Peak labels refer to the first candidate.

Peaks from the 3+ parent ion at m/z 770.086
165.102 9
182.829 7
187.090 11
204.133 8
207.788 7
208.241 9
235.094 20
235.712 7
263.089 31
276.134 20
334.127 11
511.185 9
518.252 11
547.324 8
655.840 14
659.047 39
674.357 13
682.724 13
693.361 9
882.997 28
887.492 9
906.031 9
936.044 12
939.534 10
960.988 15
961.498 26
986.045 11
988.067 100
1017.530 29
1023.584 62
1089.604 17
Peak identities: y2 +GK = 204.133 | y16(2+) = 882.997 | y17(2+) +I = 939.534 | y18(2+) +P = 988.067 | y18(3+) = 659.047 | y19(2+) +A = 1023.584 | y19(3+) = 682.724 | b2 +MM = 263.089 | b3 +A = 334.127 | a2 = 235.094
ID: MMAPILDEIAEDKKGHLVIGK, probability 0.90
PTMs: none | Theoretical neutral mass: 2307.2331 Da | Backbone bonds with an ion: 5 of 20 | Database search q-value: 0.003 | Observed mass: 2307.236 Da | Order not fixed by the main ion series: L6-I19, G20-K21

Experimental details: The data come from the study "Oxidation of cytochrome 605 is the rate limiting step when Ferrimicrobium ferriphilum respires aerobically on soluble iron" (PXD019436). The sample under study is from Ferrimicrobium acidiphilum DSM 19497. Sample details: strain: DSM 19497; material: cells. For digestion, trypsin was used. Mass spectrometer Orbitrap Fusion, fragmentation HCD.